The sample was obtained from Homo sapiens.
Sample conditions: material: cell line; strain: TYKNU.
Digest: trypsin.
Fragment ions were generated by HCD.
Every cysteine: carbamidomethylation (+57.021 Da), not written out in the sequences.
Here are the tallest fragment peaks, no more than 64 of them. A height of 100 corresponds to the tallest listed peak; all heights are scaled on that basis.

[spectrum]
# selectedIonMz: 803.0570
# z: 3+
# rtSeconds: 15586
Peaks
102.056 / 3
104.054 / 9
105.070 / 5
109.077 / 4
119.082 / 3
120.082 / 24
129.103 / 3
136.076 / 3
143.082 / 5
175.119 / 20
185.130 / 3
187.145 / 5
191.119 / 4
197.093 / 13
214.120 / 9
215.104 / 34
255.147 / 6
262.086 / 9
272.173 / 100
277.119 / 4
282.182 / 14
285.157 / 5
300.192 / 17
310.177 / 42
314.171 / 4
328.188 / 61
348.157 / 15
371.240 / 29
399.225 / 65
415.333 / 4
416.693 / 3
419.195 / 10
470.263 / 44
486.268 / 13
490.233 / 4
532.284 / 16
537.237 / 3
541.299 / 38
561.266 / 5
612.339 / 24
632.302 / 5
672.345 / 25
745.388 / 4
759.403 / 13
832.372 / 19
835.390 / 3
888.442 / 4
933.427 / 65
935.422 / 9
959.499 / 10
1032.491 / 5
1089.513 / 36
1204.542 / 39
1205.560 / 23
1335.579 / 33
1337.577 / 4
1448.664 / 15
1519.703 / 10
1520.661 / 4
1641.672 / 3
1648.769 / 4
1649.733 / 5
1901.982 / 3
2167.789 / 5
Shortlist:
* [+42.0106]-ATIAAAAFEALMDGVTCWDVPR, high, 99%
Elemental formula: C106H163N27O33S2
Precursor error: +6.0 ppm
Bonds covered: 20 of 21
Protein match: TRPM8 channel-associated factor 2 (TCAF2, A6NFQ2)
Residues: 2-23
Order not fixed by the main ion series: A1-T2
Annotated peaks: {"y1": 175.119, "y2": 272.173, "y3": 371.240, "y4": 486.268, "y5": 672.345, "y6": 832.372, "y6 2+": 416.693, "y7": 933.427, "y8": 1032.491, "y9": 1089.513, "y10": 1204.542, "y11": 1335.579, "y12": 1448.664, "y13": 1519.703, "y14": 1648.769, "b2": 215.104, "b3": 328.188, "b4": 399.225, "b5": 470.263, "b6": 541.299, "b7": 612.339, "b8": 759.403, "b9": 888.442, "b10": 959.499, "y2-NH3": 255.147, "b2-H2O": 197.093, "b3-H2O": 310.177, "a3": 300.192, "AA internal": 143.082, "IA internal": 185.130, "AAA internal": 214.120, "TC internal": 262.086, "FE internal": 277.119, "AAAA internal": 285.157, "EAL internal": 314.171, "AFE internal": 348.157, "AAFE internal": 419.195, "imm(E)": 102.056, "imm(M)": 104.054, "imm(F)": 120.082}